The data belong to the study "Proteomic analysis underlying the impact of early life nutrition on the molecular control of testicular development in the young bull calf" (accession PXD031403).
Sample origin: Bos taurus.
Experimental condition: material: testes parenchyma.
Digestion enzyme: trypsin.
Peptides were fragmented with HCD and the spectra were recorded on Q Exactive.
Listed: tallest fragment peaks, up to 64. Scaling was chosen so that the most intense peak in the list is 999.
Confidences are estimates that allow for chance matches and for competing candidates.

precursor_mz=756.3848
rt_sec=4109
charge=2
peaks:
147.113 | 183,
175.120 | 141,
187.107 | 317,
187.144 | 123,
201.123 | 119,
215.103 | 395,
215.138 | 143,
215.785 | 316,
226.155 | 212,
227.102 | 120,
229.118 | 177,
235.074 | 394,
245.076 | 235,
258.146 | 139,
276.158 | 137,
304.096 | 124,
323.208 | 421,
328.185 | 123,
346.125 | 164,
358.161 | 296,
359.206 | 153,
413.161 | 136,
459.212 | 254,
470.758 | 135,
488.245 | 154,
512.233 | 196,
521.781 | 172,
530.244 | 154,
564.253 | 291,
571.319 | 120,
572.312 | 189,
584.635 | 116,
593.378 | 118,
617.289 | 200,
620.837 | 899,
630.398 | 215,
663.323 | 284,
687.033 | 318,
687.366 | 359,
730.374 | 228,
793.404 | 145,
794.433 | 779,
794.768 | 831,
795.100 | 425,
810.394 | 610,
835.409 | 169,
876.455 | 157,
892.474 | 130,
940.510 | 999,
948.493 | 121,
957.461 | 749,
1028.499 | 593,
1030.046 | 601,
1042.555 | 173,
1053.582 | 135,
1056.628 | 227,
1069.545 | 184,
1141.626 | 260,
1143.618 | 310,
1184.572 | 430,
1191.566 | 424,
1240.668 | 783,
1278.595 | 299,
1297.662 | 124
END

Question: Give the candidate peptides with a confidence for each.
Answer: DVIDEPILEEPSR
Est. probability: 99%
Could also be: nothing close

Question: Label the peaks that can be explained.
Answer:
* 175.12 = y1
* 187.11 = a2
* 215.10 = b2
* 328.19 = b3
* 359.21 = y3
* 470.76 = y8(2+)
* 488.25 = y4
* 617.29 = y5
* 730.37 = y6
* 940.51 = y8
* 1069.55 = y9
* 1184.57 = y10
* 1297.66 = y11
Looks chimeric with: M(ox)SSYAFFVQTC(cam)R (2+), giving b2 235.07, y4 564.25, y5 663.32, y6 810.39, y7 957.46, y8 1028.50, y9 1191.57, y10 1278.60